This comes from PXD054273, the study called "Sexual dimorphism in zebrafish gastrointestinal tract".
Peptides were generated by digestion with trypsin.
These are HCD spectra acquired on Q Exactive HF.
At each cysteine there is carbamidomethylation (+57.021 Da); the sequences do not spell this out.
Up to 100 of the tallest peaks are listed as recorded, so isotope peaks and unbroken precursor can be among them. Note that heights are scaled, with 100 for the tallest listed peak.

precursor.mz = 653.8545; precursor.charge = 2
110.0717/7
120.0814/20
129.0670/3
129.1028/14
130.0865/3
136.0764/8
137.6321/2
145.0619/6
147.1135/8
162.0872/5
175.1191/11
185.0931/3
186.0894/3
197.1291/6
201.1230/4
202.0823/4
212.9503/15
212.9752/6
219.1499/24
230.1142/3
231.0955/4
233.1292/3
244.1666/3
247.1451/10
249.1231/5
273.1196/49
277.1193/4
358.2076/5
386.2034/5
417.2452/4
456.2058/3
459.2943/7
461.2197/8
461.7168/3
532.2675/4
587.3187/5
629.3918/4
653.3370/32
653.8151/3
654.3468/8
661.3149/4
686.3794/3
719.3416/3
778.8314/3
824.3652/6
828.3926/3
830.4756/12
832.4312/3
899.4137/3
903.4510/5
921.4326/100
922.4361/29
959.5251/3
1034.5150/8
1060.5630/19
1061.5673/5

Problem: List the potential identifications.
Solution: FVTESNAVAQLK (confidence 99%)

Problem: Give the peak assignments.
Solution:
m/z 120.0814: F immonium
m/z 129.1028: y1-H2O
m/z 130.0865: y1-NH3
m/z 147.1135: y1
m/z 219.1499: a2
m/z 247.1451: b2
m/z 273.1196: SNA internal
m/z 459.2943: y4
m/z 830.4756: y8
m/z 959.5251: y9
m/z 1060.5630: y10
m/z 1061.5673: y10 13C

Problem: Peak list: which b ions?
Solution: b2.